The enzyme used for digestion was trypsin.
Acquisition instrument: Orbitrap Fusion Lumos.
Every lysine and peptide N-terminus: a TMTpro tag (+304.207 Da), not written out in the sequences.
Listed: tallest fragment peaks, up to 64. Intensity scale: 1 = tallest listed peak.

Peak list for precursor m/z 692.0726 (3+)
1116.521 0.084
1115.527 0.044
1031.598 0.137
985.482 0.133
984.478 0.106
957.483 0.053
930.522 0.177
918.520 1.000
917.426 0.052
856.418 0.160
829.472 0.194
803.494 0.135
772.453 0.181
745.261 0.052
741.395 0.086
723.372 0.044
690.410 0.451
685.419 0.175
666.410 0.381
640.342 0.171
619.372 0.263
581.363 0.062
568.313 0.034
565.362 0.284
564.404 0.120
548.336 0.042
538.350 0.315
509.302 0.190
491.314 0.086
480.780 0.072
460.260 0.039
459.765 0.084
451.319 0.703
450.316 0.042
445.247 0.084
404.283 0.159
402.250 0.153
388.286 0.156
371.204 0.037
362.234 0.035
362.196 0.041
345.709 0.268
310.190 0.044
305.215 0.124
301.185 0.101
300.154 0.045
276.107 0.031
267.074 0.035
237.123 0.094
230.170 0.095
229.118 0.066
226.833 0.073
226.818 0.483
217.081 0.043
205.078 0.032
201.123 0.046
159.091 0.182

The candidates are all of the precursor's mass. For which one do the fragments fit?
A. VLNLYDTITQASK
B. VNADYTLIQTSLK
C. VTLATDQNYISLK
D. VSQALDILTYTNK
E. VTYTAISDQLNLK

D, VSQALDILTYTNK. b and y ions matched to peaks: 3 for A, 3 for B, 3 for C, 12 for D and 3 for E.

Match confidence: confident, 99%
Assignments:
m/z 201.123: int. LD-CO
m/z 229.118: int. LD
m/z 300.154: int. ALD
m/z 305.215: intact tag
m/z 404.283: b1
m/z 451.319: y1
m/z 491.314: b2
m/z 548.336: y2-NH3
m/z 565.362: y2
m/z 619.372: b3
m/z 666.410: y3
m/z 690.410: b4
m/z 803.494: b5
m/z 829.472: y4
m/z 918.520: b6
m/z 930.522: y5
m/z 1031.598: b7
Apparently also in the isolation window: GFMTDQMWSFSK, 3+, precursor 691.69. Ions: b2 509.302, y2 538.350, b3 640.342, y3 685.419, b4 741.395, y4 772.453, b5 856.418, b6 984.478